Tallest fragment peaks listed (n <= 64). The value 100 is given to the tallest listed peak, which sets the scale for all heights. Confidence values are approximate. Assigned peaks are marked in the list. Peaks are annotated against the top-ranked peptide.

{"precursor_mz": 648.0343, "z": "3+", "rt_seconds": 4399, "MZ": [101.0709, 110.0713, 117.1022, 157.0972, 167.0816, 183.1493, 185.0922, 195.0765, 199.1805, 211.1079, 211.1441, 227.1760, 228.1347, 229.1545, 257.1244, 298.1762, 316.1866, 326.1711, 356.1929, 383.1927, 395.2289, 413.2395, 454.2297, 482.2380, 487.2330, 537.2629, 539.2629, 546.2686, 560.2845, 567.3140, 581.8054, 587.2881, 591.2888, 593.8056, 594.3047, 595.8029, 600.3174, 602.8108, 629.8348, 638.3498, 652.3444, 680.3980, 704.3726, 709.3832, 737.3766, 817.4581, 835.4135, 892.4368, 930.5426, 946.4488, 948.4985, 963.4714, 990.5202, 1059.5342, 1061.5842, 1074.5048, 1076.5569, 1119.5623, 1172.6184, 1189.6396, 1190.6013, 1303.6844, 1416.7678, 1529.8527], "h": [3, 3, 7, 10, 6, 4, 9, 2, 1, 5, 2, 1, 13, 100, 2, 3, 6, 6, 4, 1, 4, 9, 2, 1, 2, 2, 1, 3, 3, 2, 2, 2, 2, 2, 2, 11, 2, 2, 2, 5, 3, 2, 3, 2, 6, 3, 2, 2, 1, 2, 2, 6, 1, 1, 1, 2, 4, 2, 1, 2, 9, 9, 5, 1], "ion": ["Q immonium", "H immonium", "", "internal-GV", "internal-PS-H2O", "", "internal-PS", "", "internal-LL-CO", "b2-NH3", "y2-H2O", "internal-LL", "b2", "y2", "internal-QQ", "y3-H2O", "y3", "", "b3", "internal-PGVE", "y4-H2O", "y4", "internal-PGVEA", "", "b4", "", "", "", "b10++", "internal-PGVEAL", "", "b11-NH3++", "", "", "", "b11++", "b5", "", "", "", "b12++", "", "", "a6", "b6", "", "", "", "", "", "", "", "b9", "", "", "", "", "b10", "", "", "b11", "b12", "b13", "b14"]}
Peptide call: VQQMIHPGVEALLLPSPI
ID confidence: high
Modified residues: none
Elemental formula: C89H148N22O24S
Error: +2.7 ppm
Share of listed intensity explained: 76%
Bond coverage: 13 of 17
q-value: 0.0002
Measured neutral mass: 1941.081 Da
Specificity: one end was not made by the enzyme

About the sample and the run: The peptides come from proteins digested with trypsin. Dissociation method: HCD.